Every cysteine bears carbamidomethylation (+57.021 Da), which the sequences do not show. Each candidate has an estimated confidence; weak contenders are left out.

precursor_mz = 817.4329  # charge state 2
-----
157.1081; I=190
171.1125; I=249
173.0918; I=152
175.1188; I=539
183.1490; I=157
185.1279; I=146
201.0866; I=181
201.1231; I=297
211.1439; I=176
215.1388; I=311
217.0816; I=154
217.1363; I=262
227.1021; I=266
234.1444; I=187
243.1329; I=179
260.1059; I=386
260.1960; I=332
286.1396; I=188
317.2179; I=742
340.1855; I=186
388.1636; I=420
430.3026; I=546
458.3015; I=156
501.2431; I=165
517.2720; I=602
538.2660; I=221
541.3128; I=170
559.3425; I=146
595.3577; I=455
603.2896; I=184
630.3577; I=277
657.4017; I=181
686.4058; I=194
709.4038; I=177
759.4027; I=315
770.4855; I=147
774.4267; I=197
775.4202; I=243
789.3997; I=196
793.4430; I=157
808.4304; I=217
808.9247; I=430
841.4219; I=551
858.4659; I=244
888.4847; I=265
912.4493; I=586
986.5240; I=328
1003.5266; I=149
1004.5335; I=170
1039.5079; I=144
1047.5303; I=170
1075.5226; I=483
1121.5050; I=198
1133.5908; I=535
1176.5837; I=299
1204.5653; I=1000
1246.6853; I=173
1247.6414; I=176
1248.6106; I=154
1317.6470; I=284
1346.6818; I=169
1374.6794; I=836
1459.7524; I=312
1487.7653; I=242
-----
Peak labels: 171.1125 internal LG, 183.1490 internal PI-CO, 211.1439 internal PI, 215.1388 internal EL-CO, 243.1329 internal EL, 260.1960 y2, 317.2179 y3, 430.3026 y4, 538.2660 b9^2, 559.3425 y5, 595.3577 b5, 793.4430 y7, 808.4304 precursor-H2O^2, 808.9247 precursor-NH3^2, 841.4219 b7, 912.4493 b8, 1039.5079 y9, 1047.5303 a9, 1075.5226 b9, 1204.5653 b10, 1317.6470 b11, 1346.6818 a12, 1374.6794 b12, 1459.7524 y13-H2O, 1487.7653 b13
Sequence: RPIIDMDAYELGLK
Certainty: confident, 99%
Molecular formula: C73H120N18O22S
Calculated mass: 1632.8545 Da
Error: -2.0 ppm
Intensity explained: 49%
Measured neutral mass: 1632.851 Da
Looks chimeric with: MQQLFQVEIPSASR/2 at m/z 817.42, with 175.1188 y1, 260.1059 b2, 388.1636 b3, 517.2720 y5, 630.3577 y6, 759.4027 y7, 858.4659 y8, 986.5240 y9, 1133.5908 y10, 1246.6853 y11

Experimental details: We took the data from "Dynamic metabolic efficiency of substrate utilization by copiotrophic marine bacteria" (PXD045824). Organisms in this study: Alteromonas macleodii and Ruegeria pomeroyi DSS-3. Recorded for this sample: strain: DSS-3; material: cells; medium: glucose + acetate. Proteins were digested with trypsin. Acquisition instrument: Orbitrap Fusion.